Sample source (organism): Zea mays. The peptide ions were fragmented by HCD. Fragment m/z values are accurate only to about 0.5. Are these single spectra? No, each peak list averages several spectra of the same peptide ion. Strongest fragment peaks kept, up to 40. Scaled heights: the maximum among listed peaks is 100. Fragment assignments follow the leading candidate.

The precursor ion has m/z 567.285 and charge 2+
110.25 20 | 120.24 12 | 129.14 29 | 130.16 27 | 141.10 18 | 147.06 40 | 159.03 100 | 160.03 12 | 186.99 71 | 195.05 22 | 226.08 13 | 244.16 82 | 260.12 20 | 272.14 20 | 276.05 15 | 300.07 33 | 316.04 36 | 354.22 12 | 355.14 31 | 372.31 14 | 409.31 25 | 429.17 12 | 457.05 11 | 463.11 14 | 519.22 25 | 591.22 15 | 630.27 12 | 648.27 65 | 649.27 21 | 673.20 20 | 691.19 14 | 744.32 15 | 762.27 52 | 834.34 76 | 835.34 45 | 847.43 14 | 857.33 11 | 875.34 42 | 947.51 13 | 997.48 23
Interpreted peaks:
147.06  y1
244.16  y2
372.31  y3
519.22  y4
260.12  y4++
648.27  y5
834.34  y6
947.51  y7
186.99  b2
300.07  b3
762.27  b6
129.14  y1-H2O
226.08  y2-H2O
354.22  y3-H2O
355.14  y3-NH3
630.27  y5-H2O
744.32  b6-H2O
272.14  a3
649.27  y5 iso1
835.34  y6 iso1
Assignment: DALWEFQPK (prob. 0.99)
Molecular formula: C54H76N12O15
Monoisotopic mass: 1132.5553 Da
Matched intensity: 60%
Order taken from the database: D1-A2